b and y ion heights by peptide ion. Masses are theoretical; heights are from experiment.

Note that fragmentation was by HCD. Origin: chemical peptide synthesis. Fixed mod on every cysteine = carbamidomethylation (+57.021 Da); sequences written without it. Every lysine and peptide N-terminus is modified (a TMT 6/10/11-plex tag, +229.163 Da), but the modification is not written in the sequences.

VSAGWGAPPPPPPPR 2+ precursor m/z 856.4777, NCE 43
175.119 (24) (y1)
272.172 (10) (y2)
329.239 (64) (b1)
369.224 (22) (y3)
416.271 (50) (b2)
466.277 (43) (y4)
487.308 (27) (b3)
544.329 (48) (b4)
563.330 (39) (y5)
660.383 (47) (y6)
730.409 (22) (b5)
757.436 (30) (y7)
787.430 (69) (b6)
854.488 (44) (y8)
858.467 (100) (b7)
925.525 (6) (y9)
955.520 (6) (b8)
982.547 (14) (y10)
1225.648 (6) (y12)
1383.717 (5) (y14)

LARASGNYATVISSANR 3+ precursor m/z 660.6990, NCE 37
175.119 (47) (y1)
285.700 (10) (b3²⁺)
289.162 (4) (y2)
321.218 (1) (b4²⁺)
343.254 (8) (b1)
360.199 (6) (y3)
393.245 (5) (b6²⁺)
414.291 (5) (b2)
447.231 (18) (y4)
450.267 (25) (b7²⁺)
531.798 (45) (b8²⁺)
534.263 (77) (y5)
567.317 (56) (b9²⁺)
617.841 (100) (b10²⁺)
647.347 (83) (y6)
667.375 (73) (b11²⁺)
723.917 (29) (b12²⁺)
746.416 (43) (y7)
767.433 (18) (b13²⁺)
785.483 (2) (b6)
810.949 (6) (b14²⁺)
819.421 (10) (y16²⁺)
846.468 (4) (b15²⁺)
847.463 (59) (y8)
899.526 (14) (b7)
903.489 (19) (b16²⁺)
918.500 (33) (y9)
1062.589 (5) (b8)
1081.564 (9) (y10)
1133.626 (6) (b9)
1195.607 (3) (y11)
1234.674 (11) (b10)
1252.628 (3) (y12)
1333.743 (6) (b11)
1339.660 (4) (y13)
1410.697 (6) (y14)

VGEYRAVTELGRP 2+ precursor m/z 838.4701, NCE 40
116.071 (56) (y1)
272.172 (12) (y2)
329.193 (17) (y3)
329.239 (64) (b1)
386.260 (31) (b2)
442.277 (94) (y4)
515.303 (100) (b3)
553.314 (19) (b8²⁺)
571.320 (8) (y5)
581.322 (47) (y10²⁺)
617.835 (56) (b9²⁺)
672.367 (16) (y6)
674.377 (22) (b10²⁺)
678.366 (20) (b4)
702.888 (22) (b11²⁺)
771.436 (11) (y7)
780.938 (66) (b12²⁺)
834.467 (12) (b5)
842.473 (41) (y8)
905.504 (9) (b6)
1004.573 (14) (b7)
1234.663 (45) (b9)
1404.768 (28) (b11)

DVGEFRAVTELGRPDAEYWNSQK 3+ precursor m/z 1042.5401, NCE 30
345.197 (18) (b1)
376.276 (30) (y1)
444.266 (3) (b2)
504.334 (7) (y2)
591.366 (12) (y3)
602.830 (2) (b9²⁺)
630.330 (15) (b4)
667.351 (7) (b10²⁺)
705.409 (13) (y4)
723.893 (3) (b11²⁺)
733.859 (2) (y10²⁺)
752.404 (3) (b12²⁺)
830.454 (28) (b13²⁺)
840.421 (5) (y12²⁺)
878.981 (5) (b14²⁺)
891.489 (10) (y5)
896.963 (30) (y13²⁺)
933.499 (3) (b6)
936.494 (100) (b15²⁺)
961.484 (3) (y14²⁺)
1036.534 (67) (b17²⁺)
1054.552 (15) (y6)
1097.061 (12) (y17²⁺)
1118.066 (3) (b18²⁺)
1183.594 (3) (y7)
1248.645 (12) (y19²⁺)
1254.632 (40) (y8)
1268.127 (5) (b20²⁺)
1313.167 (8) (y20²⁺)
1333.695 (10) (b10)
1466.711 (10) (y10)

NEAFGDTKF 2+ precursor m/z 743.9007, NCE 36
344.213 (35) (b1)
472.258 (3) (y6²⁺)
473.256 (72) (b2)
523.344 (20) (y2)
544.293 (58) (b3)
624.392 (96) (y3)
661.361 (22) (b8²⁺)
691.361 (32) (b4)
739.419 (12) (y4)
748.383 (15) (b5)
796.440 (42) (y5)
863.410 (100) (b6)
943.509 (37) (y6)
964.457 (14) (b7)
1014.546 (36) (y7)
1143.588 (15) (y8)

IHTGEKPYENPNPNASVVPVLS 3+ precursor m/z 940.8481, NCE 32
219.134 (10) (y2)
343.254 (6) (b1)
415.255 (35) (y4)
480.313 (3) (b2)
514.324 (5) (y5)
562.845 (12) (b6²⁺)
581.361 (2) (b3)
692.903 (4) (b8²⁺)
757.424 (13) (b9²⁺)
767.425 (4) (b5)
814.446 (46) (b10²⁺)
862.972 (6) (b11²⁺)
919.994 (100) (b12²⁺)
968.520 (3) (b13²⁺)
1025.542 (16) (b14²⁺)
1061.060 (19) (b15²⁺)
1104.576 (23) (b16²⁺)
1124.683 (6) (b6)
1154.110 (23) (b17²⁺)
1203.645 (32) (b18²⁺)
1384.799 (1) (b8)
1513.842 (2) (b9)
1627.884 (6) (b10)
1838.980 (2) (b12)

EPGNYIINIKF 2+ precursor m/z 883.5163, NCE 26
359.213 (100) (b1)
523.344 (20) (y2)
627.330 (7) (b4)
636.428 (6) (y3)
704.414 (41) (y10²⁺)
750.471 (20) (y4)
790.393 (7) (b5)
800.977 (59) (b10²⁺)
863.555 (17) (y5)
903.477 (12) (b6)
976.639 (8) (y6)
1016.561 (10) (b7)
1130.604 (5) (b8)
1139.703 (4) (y7)
1243.688 (10) (b9)
1407.820 (47) (y10)

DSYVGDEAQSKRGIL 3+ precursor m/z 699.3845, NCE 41
132.102 (3) (y1)
345.197 (73) (b1)
408.287 (4) (y5²⁺)
432.229 (52) (b2)
451.803 (5) (y6²⁺)
458.309 (7) (y4)
515.832 (4) (y7²⁺)
551.351 (30) (y8²⁺)
595.292 (100) (b3)
615.872 (61) (y9²⁺)
673.385 (3) (y10²⁺)
694.361 (40) (b4)
701.896 (8) (y11²⁺)
751.382 (22) (b5)
815.566 (3) (y5)
819.922 (7) (b11²⁺)
832.962 (4) (y13²⁺)
866.409 (86) (b6)
876.478 (15) (y14²⁺)
902.598 (7) (y6)
995.452 (23) (b7)
1030.657 (3) (y7)
1066.489 (12) (b8)
1101.694 (4) (y8)
1230.737 (6) (y9)
1402.785 (10) (y11)
1501.854 (3) (y12)

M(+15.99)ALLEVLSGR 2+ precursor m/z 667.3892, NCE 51
175.119 (100) (y1)
232.140 (25) (y2)
319.172 (23) (y3)
377.206 (6) (b1)
432.257 (18) (y4)
448.243 (14) (b2)
531.325 (42) (y5)
561.327 (15) (b3)
660.367 (8) (y6)
674.411 (7) (b4)
773.452 (11) (y7)
803.453 (6) (b5)
886.536 (12) (y8)
957.573 (23) (y9)

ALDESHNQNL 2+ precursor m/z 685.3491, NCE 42
132.102 (3) (y1)
246.145 (2) (y2)
301.207 (24) (b1)
414.291 (18) (b2)
441.730 (27) (b6²⁺)
498.751 (34) (b7²⁺)
529.318 (88) (b3)
562.780 (6) (b8²⁺)
625.305 (1) (y5)
658.361 (72) (b4)
745.393 (100) (b5)
882.452 (6) (b6)
996.495 (2) (b7)

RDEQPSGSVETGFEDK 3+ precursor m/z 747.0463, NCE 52
193.639 (13) (b1²⁺)
251.153 (62) (b2²⁺)
315.674 (59) (b3²⁺)
376.276 (100) (y1)
379.703 (37) (b4²⁺)
386.271 (30) (b1)
428.230 (17) (b5²⁺)
463.245 (9) (y6²⁺)
471.746 (22) (b6²⁺)
491.303 (34) (y2)
500.256 (20) (b7²⁺)
501.298 (34) (b2)
543.773 (10) (b8²⁺)
577.301 (2) (y8²⁺)
620.345 (18) (y3)
630.341 (54) (b3)
741.370 (45) (y12²⁺)
758.399 (18) (b4)
767.414 (3) (y4)
824.435 (4) (y5)
925.483 (3) (y6)
942.484 (2) (b6)
999.506 (4) (b7)
1086.538 (2) (b8)

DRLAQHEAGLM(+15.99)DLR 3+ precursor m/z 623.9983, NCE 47
175.119 (60) (y1)
251.153 (7) (b2²⁺)
288.203 (100) (y2)
343.213 (3) (b4²⁺)
345.197 (9) (b1)
403.230 (3) (y3)
407.243 (9) (b5²⁺)
475.772 (18) (b6²⁺)
501.298 (3) (b2)
540.293 (20) (b7²⁺)
575.812 (9) (b8²⁺)
604.323 (14) (b9²⁺)
685.419 (8) (b4)
813.478 (8) (b5)
950.537 (1) (b6)

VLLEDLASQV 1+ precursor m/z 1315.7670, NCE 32
329.239 (31) (b1)
442.323 (31) (b2)
555.407 (30) (b3)
684.449 (26) (b4)
799.476 (100) (b5)
912.560 (42) (b6)
983.597 (45) (b7)
1070.630 (20) (b8)
1198.688 (8) (b9)